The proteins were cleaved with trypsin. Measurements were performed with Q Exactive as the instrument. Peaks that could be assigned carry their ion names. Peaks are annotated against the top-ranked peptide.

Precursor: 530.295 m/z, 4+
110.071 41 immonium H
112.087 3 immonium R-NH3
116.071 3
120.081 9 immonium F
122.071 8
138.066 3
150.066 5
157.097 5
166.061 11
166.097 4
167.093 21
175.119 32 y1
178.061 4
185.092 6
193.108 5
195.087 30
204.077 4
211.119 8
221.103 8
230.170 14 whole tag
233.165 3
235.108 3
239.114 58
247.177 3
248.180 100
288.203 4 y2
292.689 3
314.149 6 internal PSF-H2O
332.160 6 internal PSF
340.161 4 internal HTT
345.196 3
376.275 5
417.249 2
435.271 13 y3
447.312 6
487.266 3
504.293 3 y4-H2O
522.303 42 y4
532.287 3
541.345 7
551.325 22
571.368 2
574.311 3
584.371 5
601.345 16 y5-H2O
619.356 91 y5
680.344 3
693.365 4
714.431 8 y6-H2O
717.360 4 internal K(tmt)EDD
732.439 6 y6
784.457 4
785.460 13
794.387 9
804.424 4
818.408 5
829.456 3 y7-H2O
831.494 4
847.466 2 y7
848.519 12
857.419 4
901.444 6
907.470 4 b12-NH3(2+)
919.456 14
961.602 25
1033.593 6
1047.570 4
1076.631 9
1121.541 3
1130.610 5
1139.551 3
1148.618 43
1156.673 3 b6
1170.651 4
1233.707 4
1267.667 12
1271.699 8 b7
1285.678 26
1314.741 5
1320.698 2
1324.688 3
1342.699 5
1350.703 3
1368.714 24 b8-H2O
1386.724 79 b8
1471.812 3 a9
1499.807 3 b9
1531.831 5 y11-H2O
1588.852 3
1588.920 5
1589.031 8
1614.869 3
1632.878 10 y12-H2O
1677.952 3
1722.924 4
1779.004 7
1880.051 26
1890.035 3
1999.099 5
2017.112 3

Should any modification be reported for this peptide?
Yes, specifically a TMT 6/10/11-plex tag on the N-terminus and a TMT 6/10/11-plex tag on K5.

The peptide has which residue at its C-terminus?
R = arginine.

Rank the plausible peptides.
(tmt)-THTTK(tmt)EDDIPSFIR
ID confidence: 99%

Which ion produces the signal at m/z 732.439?
mz=732.439; ion=y6; description=the last 6 residues (IPSFIR), charge 1+

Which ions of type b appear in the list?
b6, b7, b8 and b9.